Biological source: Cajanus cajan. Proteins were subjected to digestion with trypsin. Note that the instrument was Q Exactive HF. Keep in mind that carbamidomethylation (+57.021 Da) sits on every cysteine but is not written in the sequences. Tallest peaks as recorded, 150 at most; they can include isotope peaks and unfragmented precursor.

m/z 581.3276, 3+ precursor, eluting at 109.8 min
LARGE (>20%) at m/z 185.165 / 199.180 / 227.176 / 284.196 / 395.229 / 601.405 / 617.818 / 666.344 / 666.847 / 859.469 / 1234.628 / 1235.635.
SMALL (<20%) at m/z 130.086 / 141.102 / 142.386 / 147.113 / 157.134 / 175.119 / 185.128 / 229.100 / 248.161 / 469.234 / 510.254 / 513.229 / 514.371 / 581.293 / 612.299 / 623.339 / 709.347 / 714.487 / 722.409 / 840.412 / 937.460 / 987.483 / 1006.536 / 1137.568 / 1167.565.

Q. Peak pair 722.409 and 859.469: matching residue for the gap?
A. The separation is 137.060, consistent with histidine (H) at residue mass 137.059.

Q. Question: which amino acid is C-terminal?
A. Lysine, symbol K.

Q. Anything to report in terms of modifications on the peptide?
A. No, nothing to report.

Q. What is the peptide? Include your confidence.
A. LLIAPPMFHVIDFTK
Confidence: confident, 99%
Other candidates: none in contention

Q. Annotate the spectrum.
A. 147.113: y1, 248.161: y2, 395.229: y3, 510.254: y4, 623.339: y5, 722.409: y6, 859.469: y7, 1006.536: y8, 1137.568: y9, 1234.628: y10, 617.818: y10^2, 666.344: y11^2, 227.176: b2, 130.086: y1-NH3, 199.180: a2, 157.134: int(IA-CO), 185.128: int(IA), 229.100: int(PM), 513.229: int(PMFH), 612.299: int(PMFHV), 709.347: int(PPMFHV), 666.847: y11^2 isotope, 1235.635: y10 isotope

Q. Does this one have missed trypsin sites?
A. There are none.